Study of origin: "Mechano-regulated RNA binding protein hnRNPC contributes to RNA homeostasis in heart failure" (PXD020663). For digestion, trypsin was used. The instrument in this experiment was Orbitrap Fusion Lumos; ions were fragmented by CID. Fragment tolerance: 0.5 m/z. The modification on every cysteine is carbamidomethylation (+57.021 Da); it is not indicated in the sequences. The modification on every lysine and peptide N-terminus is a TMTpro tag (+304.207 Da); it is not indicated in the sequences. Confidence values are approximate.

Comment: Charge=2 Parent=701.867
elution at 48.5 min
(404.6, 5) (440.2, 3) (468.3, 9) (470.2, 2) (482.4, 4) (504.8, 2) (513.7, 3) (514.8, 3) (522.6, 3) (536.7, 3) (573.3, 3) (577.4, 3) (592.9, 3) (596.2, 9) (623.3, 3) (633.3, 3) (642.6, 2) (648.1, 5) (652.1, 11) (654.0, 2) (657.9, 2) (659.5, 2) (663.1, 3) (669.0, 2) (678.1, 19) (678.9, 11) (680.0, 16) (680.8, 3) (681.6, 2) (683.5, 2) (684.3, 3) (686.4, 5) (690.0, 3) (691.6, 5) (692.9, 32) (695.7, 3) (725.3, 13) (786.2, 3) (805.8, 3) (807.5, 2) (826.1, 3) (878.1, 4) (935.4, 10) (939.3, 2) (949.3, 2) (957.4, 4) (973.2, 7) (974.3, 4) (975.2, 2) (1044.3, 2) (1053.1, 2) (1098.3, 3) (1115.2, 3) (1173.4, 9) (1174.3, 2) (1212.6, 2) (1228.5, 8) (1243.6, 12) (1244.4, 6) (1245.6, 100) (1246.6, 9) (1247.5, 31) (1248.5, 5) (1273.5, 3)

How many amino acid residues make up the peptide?
The peptide has 9 residues.

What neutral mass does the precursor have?
Using (m/z − 1.00728) × 2, the mass is 1401.719 Da.

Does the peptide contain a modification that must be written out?
None to report.

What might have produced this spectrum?
* YQETMSAIR, probability 99%

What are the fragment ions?
678.1 (y6+) | 935.4 (y8+) | 596.2 (b2+) | 725.3 (b3+) | 957.4 (b5+) | 1228.5 (b8+) | 939.3 (b5-H2O+) | 440.2 (a1+) | 468.3 (b1+ or y8++) | 692.9 (p-H2O++)

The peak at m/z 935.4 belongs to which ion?
The peak at m/z 935.4 belongs to y8+, i.e. the last 8 residues (QETMSAIR), charge 1+.

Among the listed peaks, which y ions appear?
y6 and y8.